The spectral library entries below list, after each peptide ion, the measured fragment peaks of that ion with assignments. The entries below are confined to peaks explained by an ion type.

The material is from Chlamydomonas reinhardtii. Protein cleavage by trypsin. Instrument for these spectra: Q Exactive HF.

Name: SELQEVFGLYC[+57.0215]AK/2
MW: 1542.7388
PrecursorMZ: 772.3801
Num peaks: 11
120.081 29 imm. F
129.103 44 y1-H2O
136.076 34 imm. Y
147.112 18 y1
189.087 45 a2
217.082 131 b2
378.179 126 y3
541.244 285 y4
654.319 199 y5
711.358 336 y6
858.414 999 y7
Confidence: 0.99

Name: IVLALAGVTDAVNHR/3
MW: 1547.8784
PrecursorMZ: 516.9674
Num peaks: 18
175.119 114 y1
213.159 111 b2
228.133 27 internal AGV
242.149 36 internal LAG
258.144 33 internal GVT
284.195 24 internal VLA
298.214 47 internal LAL
312.178 39 y2
406.711 43 y7++
426.218 49 y3
484.745 72 y9++
525.283 75 y4
596.327 432 y5
711.350 463 y6
812.402 999 y7
911.459 191 y8
968.486 663 y9
1039.524 739 y10
Confidence: 0.99

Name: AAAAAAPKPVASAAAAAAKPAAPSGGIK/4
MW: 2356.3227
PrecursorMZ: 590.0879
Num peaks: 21
129.102 77 y1-H2O
143.081 50 b2
214.119 80 b3
285.156 50 b4
493.310 27 internal PKPVA
503.791 36 b12++
558.322 221 y6
629.358 48 y7
700.389 41 y8
711.381 40 y17-NH3++
797.451 999 y9
925.540 87 y10
996.578 86 y11
1006.561 83 b12
1067.617 121 y12
1077.606 52 b13
1138.655 187 y13
1209.696 53 y14
1280.722 64 y15
1509.836 107 y18
1705.960 350 y20
Confidence: 0.98